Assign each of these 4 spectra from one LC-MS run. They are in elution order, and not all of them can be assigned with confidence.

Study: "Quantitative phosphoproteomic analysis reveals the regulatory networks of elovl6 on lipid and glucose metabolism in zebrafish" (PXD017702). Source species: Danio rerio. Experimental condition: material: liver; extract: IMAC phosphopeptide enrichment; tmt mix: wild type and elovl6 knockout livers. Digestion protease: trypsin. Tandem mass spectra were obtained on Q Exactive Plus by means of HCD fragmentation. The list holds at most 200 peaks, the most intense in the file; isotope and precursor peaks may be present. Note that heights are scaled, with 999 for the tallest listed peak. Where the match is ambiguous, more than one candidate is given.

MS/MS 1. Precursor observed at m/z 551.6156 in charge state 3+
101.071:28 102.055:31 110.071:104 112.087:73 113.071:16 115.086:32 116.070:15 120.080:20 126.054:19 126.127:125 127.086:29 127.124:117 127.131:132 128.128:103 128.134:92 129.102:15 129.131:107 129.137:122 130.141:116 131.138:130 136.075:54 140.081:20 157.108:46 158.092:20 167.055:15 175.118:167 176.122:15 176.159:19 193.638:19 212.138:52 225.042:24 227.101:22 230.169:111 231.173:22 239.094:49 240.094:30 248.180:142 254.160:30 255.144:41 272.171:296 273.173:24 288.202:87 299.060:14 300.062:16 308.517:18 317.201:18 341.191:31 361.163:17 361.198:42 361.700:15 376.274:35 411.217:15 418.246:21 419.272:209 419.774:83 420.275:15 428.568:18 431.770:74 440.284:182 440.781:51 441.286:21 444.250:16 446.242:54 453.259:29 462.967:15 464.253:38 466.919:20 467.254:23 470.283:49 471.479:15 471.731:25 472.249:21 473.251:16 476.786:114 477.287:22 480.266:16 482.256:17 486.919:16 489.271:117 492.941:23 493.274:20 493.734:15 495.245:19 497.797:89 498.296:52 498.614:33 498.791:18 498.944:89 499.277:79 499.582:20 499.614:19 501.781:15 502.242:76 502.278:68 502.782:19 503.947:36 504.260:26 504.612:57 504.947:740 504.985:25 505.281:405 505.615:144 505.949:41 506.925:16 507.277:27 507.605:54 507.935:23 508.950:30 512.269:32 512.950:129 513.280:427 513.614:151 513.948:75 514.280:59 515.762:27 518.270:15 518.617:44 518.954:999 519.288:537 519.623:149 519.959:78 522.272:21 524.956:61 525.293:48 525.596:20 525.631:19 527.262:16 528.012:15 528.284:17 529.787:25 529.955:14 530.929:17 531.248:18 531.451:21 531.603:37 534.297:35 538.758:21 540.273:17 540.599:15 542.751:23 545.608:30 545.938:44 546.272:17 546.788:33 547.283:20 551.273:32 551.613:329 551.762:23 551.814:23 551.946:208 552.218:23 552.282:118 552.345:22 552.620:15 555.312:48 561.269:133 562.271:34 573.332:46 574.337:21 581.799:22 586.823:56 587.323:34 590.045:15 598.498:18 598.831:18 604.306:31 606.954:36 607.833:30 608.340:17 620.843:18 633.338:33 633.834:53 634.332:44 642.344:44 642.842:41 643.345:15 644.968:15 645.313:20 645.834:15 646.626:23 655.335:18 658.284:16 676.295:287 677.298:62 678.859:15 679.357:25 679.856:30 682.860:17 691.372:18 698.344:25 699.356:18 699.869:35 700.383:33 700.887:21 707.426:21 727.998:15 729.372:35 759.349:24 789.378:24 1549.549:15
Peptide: (+229.16)-SEDDILRRS(+79.97)PR (confident, 99%)
Modifications: a TMT 6/10/11-plex tag on the N-terminus and phosphorylation on S9 | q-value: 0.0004 | From protein: Calnexin (canx, F1QKS4) | Neutral mass: 1651.825 Da
Fragment annotation: 518.954: precursor-H3PO4 3+ | 519.288: precursor-H3PO4 3+ 13C | 551.613: precursor 3+ | 272.171: y2 | 676.295: b4 | 551.946: precursor 3+ 13C | 440.284: y7-H3PO4 2+ | 175.118: y1 | 519.623: precursor-H3PO4 3+ 13C2 | 561.269: b3 | 127.131: tag reporter | 131.138: tag reporter | 126.127: tag reporter | 129.137: tag reporter | 552.282: precursor 3+ 13C2 | 127.124: tag reporter | 489.271: y7 2+ | 130.141: tag reporter | 230.169: cleaved tag | 129.131: tag reporter | 128.128: tag reporter | 128.134: tag reporter | 497.797: y8-H3PO4 2+ | 519.959: precursor-H3PO4 3+ 13C3 | 112.087: R-NH3 immonium | 677.298: b4 13C | 446.242: b2 | 498.296: y8-H3PO4 2+ 13C | 440.781: y7-H3PO4 2+ 13C | 555.312: y9-H3PO4 2+ | 157.108: y1-H2O | 642.344: b9-H3PO4 2+ | 545.938: precursor-NH3 3+ | 642.842: b9-H3PO4 2+ 13C | 255.144: y2-NH3 | 562.271: b3 13C | 546.788: y8 2+ | 102.055: E immonium | 341.191: y3-H3PO4 | 254.160: y2-H2O | 545.608: precursor-H2O 3+ | 607.833: b8 2+ | 529.787: b7 2+ | 789.378: b5 | 273.173: y2 13C | 231.173: cleaved tag 13C | 441.286: y7-H3PO4 2+ 13C2 | 418.246: a2 | 158.092: y1-NH3 | 317.201: b1 | 546.272: precursor-NH3 3+ 13C | 658.284: b4-H2O | 480.266: y7-H2O 2+ | 643.345: b9-H3PO4 2+ 13C2 | 176.122: y1 13C | 552.620: precursor 3+ 13C3

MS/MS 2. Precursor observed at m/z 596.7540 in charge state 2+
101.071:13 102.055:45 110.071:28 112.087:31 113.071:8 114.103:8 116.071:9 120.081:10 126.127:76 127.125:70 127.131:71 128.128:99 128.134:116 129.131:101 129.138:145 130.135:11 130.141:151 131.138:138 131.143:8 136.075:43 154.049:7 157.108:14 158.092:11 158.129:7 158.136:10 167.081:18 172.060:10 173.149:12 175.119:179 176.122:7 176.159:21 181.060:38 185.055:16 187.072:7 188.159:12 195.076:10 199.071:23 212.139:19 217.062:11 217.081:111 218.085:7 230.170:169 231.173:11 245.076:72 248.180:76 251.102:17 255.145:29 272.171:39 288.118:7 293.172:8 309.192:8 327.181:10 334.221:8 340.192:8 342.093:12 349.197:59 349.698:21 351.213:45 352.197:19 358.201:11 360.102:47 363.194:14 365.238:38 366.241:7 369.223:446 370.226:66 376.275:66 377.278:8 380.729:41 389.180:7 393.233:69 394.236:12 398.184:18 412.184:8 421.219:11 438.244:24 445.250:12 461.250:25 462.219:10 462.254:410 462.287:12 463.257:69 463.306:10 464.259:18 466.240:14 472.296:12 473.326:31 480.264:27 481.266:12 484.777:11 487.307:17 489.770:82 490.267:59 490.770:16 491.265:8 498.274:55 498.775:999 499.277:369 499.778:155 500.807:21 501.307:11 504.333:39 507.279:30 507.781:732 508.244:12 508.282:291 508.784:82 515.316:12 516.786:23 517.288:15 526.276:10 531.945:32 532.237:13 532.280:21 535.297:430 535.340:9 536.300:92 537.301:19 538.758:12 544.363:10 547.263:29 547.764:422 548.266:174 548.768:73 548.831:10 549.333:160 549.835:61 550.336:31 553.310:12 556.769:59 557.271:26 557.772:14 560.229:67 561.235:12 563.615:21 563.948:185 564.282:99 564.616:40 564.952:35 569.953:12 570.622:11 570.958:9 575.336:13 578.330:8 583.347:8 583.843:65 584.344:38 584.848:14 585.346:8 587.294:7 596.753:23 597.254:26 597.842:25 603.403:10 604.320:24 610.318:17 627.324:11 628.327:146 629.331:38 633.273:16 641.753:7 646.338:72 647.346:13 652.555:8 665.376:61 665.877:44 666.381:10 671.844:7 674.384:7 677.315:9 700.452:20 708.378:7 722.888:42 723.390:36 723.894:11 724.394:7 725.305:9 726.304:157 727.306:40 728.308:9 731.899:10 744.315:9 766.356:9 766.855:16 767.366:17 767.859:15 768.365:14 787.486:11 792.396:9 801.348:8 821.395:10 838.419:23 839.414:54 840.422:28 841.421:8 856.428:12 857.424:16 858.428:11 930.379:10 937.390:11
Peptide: (+229.16)-YS(+79.97)PS(+79.97)PPR (confident, 99%)
Modifications: a TMT 6/10/11-plex tag on the N-terminus, phosphorylation on S2 and phosphorylation on S4 | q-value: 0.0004 | From protein: Zinc finger protein 318 isoform X1 (znf318, A0AC58H3P5) | Neutral mass: 1191.493 Da
Fragment annotation: 369.223: y3 | 535.297: y5-H3PO4 | 547.764: precursor-H3PO4 2+ | 462.254: b2-H3PO4 | 175.119: y1 | 548.266: precursor-H3PO4 2+ 13C | 230.170: cleaved tag | 726.304: b4-H3PO4 | 130.141: tag reporter | 129.138: tag reporter | 131.138: tag reporter | 128.134: tag reporter | 129.131: tag reporter | 128.128: tag reporter | 536.300: y5-H3PO4 13C | 126.127: tag reporter | 548.768: precursor-H3PO4 2+ 13C2 | 127.131: tag reporter | 127.125: tag reporter | 393.233: b1 | 463.257: b2-H3PO4 13C | 560.229: b2 | 370.226: y3 13C | 351.213: y3-H2O | 136.075: Y immonium | 727.306: b4-H3PO4 13C | 272.171: y2 | 365.238: a1 | 112.087: R-NH3 immonium | 255.145: y2-NH3 | 597.254: precursor 2+ 13C | 438.244: y4-H3PO4 | 596.753: precursor 2+ | 352.197: y3-NH3 | 537.301: y5-H3PO4 13C2 | 464.259: b2-H3PO4 13C2 | 633.273: y5 | 157.108: y1-H2O | 532.237: a2 | 394.236: b1 13C | 561.235: b2 13C | 231.173: cleaved tag 13C | 158.092: y1-NH3 | 130.135: tag reporter | 728.308: b4-H3PO4 13C2 | 131.143: tag reporter | 176.122: y1 13C | 366.241: a1 13C

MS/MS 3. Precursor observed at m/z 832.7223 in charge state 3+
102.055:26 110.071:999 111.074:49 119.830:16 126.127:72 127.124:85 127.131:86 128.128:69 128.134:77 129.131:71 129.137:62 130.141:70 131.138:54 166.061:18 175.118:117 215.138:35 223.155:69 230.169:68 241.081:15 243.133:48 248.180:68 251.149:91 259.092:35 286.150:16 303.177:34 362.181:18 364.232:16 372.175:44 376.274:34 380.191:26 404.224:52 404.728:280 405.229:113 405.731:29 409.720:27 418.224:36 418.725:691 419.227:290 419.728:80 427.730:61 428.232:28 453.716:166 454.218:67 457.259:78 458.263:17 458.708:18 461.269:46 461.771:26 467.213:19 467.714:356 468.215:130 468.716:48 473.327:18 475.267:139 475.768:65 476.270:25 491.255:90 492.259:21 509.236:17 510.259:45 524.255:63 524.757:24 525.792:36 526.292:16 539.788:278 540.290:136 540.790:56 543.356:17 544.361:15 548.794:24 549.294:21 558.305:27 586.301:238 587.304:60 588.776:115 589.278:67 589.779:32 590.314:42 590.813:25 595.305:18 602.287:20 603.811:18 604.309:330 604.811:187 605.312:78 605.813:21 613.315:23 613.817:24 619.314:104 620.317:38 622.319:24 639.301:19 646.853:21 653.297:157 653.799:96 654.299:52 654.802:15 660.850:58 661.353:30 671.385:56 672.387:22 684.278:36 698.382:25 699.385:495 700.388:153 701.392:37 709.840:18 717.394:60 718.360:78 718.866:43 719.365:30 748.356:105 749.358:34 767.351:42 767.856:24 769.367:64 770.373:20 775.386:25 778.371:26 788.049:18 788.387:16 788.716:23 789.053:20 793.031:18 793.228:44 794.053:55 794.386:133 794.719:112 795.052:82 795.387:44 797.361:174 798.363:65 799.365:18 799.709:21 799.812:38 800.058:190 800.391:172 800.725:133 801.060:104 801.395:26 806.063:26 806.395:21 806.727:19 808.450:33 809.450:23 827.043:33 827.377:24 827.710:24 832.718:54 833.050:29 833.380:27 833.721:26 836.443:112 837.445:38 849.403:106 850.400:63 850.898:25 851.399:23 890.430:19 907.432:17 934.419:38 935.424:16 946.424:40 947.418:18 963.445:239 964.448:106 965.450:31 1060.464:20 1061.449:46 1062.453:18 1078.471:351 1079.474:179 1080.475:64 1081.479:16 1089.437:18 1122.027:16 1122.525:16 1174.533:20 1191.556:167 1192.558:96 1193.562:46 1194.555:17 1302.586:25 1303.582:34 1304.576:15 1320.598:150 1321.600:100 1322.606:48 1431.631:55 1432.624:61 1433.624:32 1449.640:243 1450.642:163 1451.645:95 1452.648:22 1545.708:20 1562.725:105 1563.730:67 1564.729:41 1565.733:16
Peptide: (+229.16)-T(+79.97)GSELHIEEIDNTEQSTQR (likely, 80%); (+229.16)-TGS(+79.97)ELHIEEIDNTEQSTQR (unlikely, 20%)
The peaks do not settle the modification site.
From protein: Wu:fc93h12 (wu:fc93h12, A0A2R8RIL8) | Neutral mass: 2495.145 Da
Fragment annotation under the best match: 110.071: H immonium | 418.725: b6-H3PO4 2+ | 699.385: b5-H3PO4 | 467.714: b6 2+ | 1078.471: y9 | 604.309: b9-H3PO4 2+ | 419.227: b6-H3PO4 2+ 13C | 539.788: b8-H3PO4 2+ | 1449.640: y12 | 963.445: y8 | 586.301: b4-H3PO4 | 800.058: precursor-H3PO4 3+ | 604.811: b9-H3PO4 2+ 13C | 1079.474: y9 13C | 797.361: b5 | 800.391: precursor-H3PO4 3+ 13C | 1191.556: y10 | 1450.642: y12 13C | 653.297: b9 2+ | 700.388: b5-H3PO4 13C | 1320.598: y11 | 475.267: b7-H3PO4 2+ | 540.290: b8-H3PO4 2+ 13C | 800.725: precursor-H3PO4 3+ 13C2 | 468.215: b6 2+ 13C | 175.118: y1 | 588.776: b8 2+ | 836.443: b6-H3PO4 | 849.403: y7 | 964.448: y8 13C | 748.356: y6 | 1562.725: y13 | 619.314: y5 | 801.060: precursor-H3PO4 3+ 13C3 | 1321.600: y11 13C | 1192.558: y10 13C | 653.799: b9 2+ 13C | 1451.645: y12 13C2 | 251.149: int LH | 491.255: y4 | 127.131: tag reporter | 127.124: tag reporter | 419.728: b6-H3PO4 2+ 13C2 | 605.312: b9-H3PO4 2+ 13C2 | 457.259: b3-H3PO4 | 718.360: b11-H3PO4 2+ | 128.134: tag reporter | 126.127: tag reporter | 129.131: tag reporter | 130.141: tag reporter | 128.128: tag reporter | 223.155: int LH-CO | 230.169: cleaved tag | 1563.730: y13 13C | 589.278: b8 2+ 13C | 475.768: b7-H3PO4 2+ 13C | 798.363: b5 13C | 769.367: a5 | 1080.475: y9 13C2 | 850.400: y7 13C | 524.255: b7 2+ | 129.137: tag reporter | 1432.624: y12-NH3 | 587.304: b4-H3PO4 13C | 660.850: b10-H3PO4 2+ | 540.790: b8-H3PO4 2+ 13C2 | 1431.631: y12-H2O | 832.718: precursor 3+ | 131.138: tag reporter | 654.299: b9 2+ 13C2 | 404.224: y3 | 111.074: H immonium 13C | 1322.606: y11 13C2 | 468.716: b6 2+ 13C2 | 243.133: int EL | 1193.562: y10 13C2 | 1061.449: y9-NH3 | 372.175: int IEE | 718.866: b11-H3PO4 2+ 13C | 767.351: b11 2+ | 1564.729: y13 13C2 | 946.424: y8-NH3 | 837.445: b6-H3PO4 13C | 620.317: y5 13C | 934.419: b6 | 701.392: b5-H3PO4 13C2 | 684.278: b4 | 215.138: int EL-CO | 259.092: int EE | 1303.582: y11-NH3 | 749.358: y6 13C | 303.177: y2 | 827.043: precursor-NH3 3+ | 1433.624: y12-NH3 13C | 589.779: b8 2+ 13C2 | 965.450: y8 13C2 | 719.365: b11-H3PO4 2+ 13C2 | 661.353: b10-H3PO4 2+ 13C | 833.050: precursor 3+ 13C | 833.380: precursor 3+ 13C2 | 833.721: precursor 3+ 13C3 | 380.191: int ELH | 102.055: E immonium | 476.270: b7-H3PO4 2+ 13C2 | 1302.586: y11-H2O | 775.386: b12-H3PO4 2+ | 767.856: b11 2+ 13C | 827.377: precursor-NH3 3+ 13C | 827.710: precursor-NH3 3+ 13C2 | 524.757: b7 2+ 13C | 851.399: y7 13C2 | 1452.648: y12 13C3 | 605.813: b9-H3PO4 2+ 13C3 | 492.259: y4 13C | 602.287: y5-NH3 | 1060.464: y9-H2O | 1545.708: y13-NH3 | 1174.533: y10-NH3 | 770.373: a5 13C | 890.430: b14-H3PO4 2+ | 458.708: b6-H2O 2+ | 709.840: b10 2+ | 362.181: int ELH-H2O | 1062.453: y9-NH3 13C | 799.365: b5 13C2 | 509.236: int HIEE | 1194.555: y10 13C3 | 458.263: b3-H3PO4 13C | 286.150: y2-NH3 | 1565.733: y13 13C3 | 364.232: int LHI | 935.424: b6 13C | 1081.479: y9 13C3 | 241.081: int EE-H2O | 654.802: b9 2+ 13C3 | 1304.576: y11-NH3 13C

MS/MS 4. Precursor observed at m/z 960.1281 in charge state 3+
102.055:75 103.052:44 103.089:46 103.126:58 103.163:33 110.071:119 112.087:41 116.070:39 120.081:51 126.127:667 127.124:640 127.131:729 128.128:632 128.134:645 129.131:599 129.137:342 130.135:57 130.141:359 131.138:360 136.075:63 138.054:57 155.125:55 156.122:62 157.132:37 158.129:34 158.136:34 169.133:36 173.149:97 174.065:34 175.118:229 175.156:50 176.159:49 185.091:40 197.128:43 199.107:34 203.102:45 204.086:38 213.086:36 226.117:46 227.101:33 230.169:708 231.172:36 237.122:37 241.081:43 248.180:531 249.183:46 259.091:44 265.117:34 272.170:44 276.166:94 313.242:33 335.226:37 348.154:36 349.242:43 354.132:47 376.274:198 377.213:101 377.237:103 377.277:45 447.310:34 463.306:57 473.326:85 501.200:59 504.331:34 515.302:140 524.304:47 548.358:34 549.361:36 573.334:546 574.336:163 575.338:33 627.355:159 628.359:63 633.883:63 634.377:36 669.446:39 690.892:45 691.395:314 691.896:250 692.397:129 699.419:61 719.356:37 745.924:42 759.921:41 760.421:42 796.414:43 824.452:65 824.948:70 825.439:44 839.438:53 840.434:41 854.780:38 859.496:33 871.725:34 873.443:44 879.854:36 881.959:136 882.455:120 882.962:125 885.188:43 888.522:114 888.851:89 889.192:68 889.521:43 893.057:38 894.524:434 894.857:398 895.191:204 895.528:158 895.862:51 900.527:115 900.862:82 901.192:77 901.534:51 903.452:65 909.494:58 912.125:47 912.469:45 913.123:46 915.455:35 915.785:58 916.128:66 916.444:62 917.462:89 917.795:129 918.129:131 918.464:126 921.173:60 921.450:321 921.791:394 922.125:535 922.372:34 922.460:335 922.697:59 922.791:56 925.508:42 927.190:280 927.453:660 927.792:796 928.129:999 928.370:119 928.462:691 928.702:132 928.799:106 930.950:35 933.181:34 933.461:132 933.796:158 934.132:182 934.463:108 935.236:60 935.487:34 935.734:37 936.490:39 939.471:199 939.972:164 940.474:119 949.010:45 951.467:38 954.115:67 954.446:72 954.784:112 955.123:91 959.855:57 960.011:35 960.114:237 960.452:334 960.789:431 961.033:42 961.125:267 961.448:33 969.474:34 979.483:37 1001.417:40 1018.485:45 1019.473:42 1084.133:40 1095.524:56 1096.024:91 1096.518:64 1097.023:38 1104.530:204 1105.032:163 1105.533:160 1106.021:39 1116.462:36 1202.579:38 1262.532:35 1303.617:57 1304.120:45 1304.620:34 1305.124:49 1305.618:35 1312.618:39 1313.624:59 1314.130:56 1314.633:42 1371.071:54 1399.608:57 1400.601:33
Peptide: (+229.16)-FFSNALK(+229.16)DHEDDSSSS(+79.97)PVTTR (probable, 85%); (+229.16)-FFSNALK(+229.16)DHEDDSSS(+79.97)SPVTTR (unlikely, 5%)
The peaks do not settle the modification site.
Modifications: a TMT 6/10/11-plex tag on the N-terminus, a TMT 6/10/11-plex tag on K7 and phosphorylation on S16 | From protein: Cotranscriptional regulator ARB2A homolog (arb2a, Q7T297) | Neutral mass: 2877.362 Da
Fragment annotation under the best match: 928.129: precursor-H3PO4 3+ 13C2 | 927.792: precursor-H3PO4 3+ 13C | 127.131: tag reporter | 230.169: cleaved tag | 928.462: precursor-H3PO4 3+ 13C3 | 126.127: tag reporter | 927.453: precursor-H3PO4 3+ | 128.134: tag reporter | 127.124: tag reporter | 128.128: tag reporter | 129.131: tag reporter | 573.334: y5 | 131.138: tag reporter | 130.141: tag reporter | 129.137: tag reporter | 691.395: b8 2+ | 691.896: b8 2+ 13C | 175.118: y1 | 1104.530: b16-H3PO4 2+ | 939.471: b12 2+ | 939.972: b12 2+ 13C | 574.336: y5 13C | 1105.032: b16-H3PO4 2+ 13C | 1105.533: b16-H3PO4 2+ 13C2 | 881.959: b11 2+ | 692.397: b8 2+ 13C2 | 882.962: b11 2+ 13C2 | 882.455: b11 2+ 13C | 940.474: b12 2+ 13C2 | 110.071: H immonium | 954.784: precursor-H2O 3+ 13C2 | 377.237: b1 | 377.213: y3 | 276.166: y2 | 955.123: precursor-H2O 3+ 13C3 | 102.055: E immonium | 954.446: precursor-H2O 3+ 13C | 824.948: b10 2+ 13C | 954.115: precursor-H2O 3+ | 903.452: y9-H3PO4 | 824.452: b10 2+ | 633.883: b7 2+ | 909.494: b6 | 1399.608: y13-H3PO4 | 130.135: tag reporter | 120.081: F immonium | 524.304: b2 | 1018.485: y10-H3PO4 | 873.443: b11-NH3 2+ | 349.242: a1 | 796.414: b5 | 760.421: b9 2+ 13C | 759.921: b9 2+ | 112.087: R-NH3 immonium | 1001.417: y9 | 1202.579: b18-H3PO4 2+ | 1116.462: y10 | 231.172: cleaved tag 13C | 930.950: b12-NH3 2+ | 1262.532: y12-H3PO4 | 1400.601: y13-H3PO4 13C | 575.338: y5 13C2